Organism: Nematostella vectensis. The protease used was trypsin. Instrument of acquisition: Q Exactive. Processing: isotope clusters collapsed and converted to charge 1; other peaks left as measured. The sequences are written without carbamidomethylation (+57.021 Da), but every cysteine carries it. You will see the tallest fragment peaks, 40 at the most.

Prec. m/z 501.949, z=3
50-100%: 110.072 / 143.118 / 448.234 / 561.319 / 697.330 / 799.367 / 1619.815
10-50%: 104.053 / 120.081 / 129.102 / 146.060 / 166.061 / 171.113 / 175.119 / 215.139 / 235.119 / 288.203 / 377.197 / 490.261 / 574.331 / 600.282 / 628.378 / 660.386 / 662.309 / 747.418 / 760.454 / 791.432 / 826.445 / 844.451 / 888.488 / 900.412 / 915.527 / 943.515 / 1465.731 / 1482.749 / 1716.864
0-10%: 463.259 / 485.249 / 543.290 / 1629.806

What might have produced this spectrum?
- KREEITSVLAAMR [99%]

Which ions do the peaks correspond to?
y1 = 175.119; y3 = 377.197; y4 = 448.234; y5 = 561.319; y6 = 660.386; y7 = 747.418; b4 = 543.290; b7 = 844.451; b8 = 943.515; b7-H2O = 826.445; b8-H2O²⁺ = 463.259; a8 = 915.527; immonium M = 104.053